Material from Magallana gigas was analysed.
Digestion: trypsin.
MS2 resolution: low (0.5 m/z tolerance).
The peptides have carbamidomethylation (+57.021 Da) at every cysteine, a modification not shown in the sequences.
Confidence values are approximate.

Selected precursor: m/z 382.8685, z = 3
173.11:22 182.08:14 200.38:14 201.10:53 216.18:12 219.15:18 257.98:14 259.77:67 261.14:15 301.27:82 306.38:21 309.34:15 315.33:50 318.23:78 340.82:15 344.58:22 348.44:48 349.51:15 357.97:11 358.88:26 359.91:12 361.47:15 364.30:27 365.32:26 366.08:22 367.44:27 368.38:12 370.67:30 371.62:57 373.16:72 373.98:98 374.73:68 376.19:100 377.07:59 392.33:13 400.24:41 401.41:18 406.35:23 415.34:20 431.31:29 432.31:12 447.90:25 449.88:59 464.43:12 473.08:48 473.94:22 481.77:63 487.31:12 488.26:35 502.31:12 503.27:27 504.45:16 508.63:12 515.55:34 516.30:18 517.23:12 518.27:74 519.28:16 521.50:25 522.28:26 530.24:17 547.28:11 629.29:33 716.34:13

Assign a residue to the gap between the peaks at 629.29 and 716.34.
Delta = 87.05; match: serine (S) (residue mass 87.03).

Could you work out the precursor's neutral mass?
That works out to 1145.584 Da: (m/z − 1.00728) × 3.

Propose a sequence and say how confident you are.
SFHSAVSIGNK (99%)

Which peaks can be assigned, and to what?
261.14,y2
318.23,y3
431.31,y4
518.27,y5
259.77,y5²⁺
309.34,y6²⁺
629.29,b6
315.33,b6²⁺
716.34,b7
358.88,b7²⁺
415.34,b8²⁺
530.24,b5 or y10²⁺
432.31,y4 iso1
519.28,y5 iso1